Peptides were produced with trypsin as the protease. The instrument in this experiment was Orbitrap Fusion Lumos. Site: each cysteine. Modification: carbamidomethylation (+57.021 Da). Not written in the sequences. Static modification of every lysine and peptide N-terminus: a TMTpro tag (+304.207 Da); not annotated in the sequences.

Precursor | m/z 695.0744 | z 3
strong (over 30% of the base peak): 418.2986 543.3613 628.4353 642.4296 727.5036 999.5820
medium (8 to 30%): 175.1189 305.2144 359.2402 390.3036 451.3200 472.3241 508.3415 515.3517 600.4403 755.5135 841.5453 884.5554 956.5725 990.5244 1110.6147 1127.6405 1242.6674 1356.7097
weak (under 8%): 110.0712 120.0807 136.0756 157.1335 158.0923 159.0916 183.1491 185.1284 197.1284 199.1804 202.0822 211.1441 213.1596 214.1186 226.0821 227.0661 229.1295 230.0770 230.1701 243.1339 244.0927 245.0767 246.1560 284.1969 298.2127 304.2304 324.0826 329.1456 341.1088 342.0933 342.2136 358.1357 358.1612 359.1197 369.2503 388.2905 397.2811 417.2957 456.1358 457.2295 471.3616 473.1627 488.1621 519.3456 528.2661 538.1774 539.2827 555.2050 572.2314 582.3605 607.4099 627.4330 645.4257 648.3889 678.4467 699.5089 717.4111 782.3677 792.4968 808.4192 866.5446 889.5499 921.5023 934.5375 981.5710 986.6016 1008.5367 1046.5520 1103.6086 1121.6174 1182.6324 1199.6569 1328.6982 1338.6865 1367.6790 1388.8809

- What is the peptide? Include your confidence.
  LPIVNDQDELVAIIAR [very strong]

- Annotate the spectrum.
  175.1189: y1 | 246.1560: y2 | 359.2402: y3 | 472.3241: y4 | 543.3613: y5 | 642.4296: y6 | 755.5135: y7 | 884.5554: y8 | 999.5820: y9 | 1127.6405: y10 | 1242.6674: y11 | 1356.7097: y12 | 418.2986: b1 | 515.3517: b2 | 628.4353: b3 | 727.5036: b4 | 841.5453: b5 | 956.5725: b6 | 1199.6569: b8 | 1328.6982: b9 | 158.0923: y1-NH3 | 229.1295: y2-NH3 | 342.2136: y3-NH3 | 866.5446: y8-H2O | 981.5710: y9-H2O | 1110.6147: y10-NH3 | 1182.6324: b8-NH3 | 390.3036: a1 | 600.4403: a3 | 699.5089: a4 | 157.1335: int. AI-CO | 183.1491: int. PI-CO | 185.1284: int. AI | 202.0822: int. ND-CO | 211.1441: int. PI | 213.1596: int. IV | 214.1186: int. VN | 227.0661: int. DE-H2O | 230.0770: int. ND | 243.1339: int. EL | 244.0927: int. DQ | 245.0767: int. DE | 284.1969: int. LVA | 298.2127: int. AII | 329.1456: int. VND | 358.1357: int. NDQ | 358.1612: int. DEL | 359.1197: int. DQD | 369.2503: int. AIIA | 397.2811: int. LVAI | 457.2295: int. DELV | 473.1627: int. NDQD | 488.1621: int. DQDE | 539.2827: int. PIVND | 305.2144: cleaved tag

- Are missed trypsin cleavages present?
  None present.

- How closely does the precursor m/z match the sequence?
  Error +0.2 ppm vs. calculated m/z 695.0743.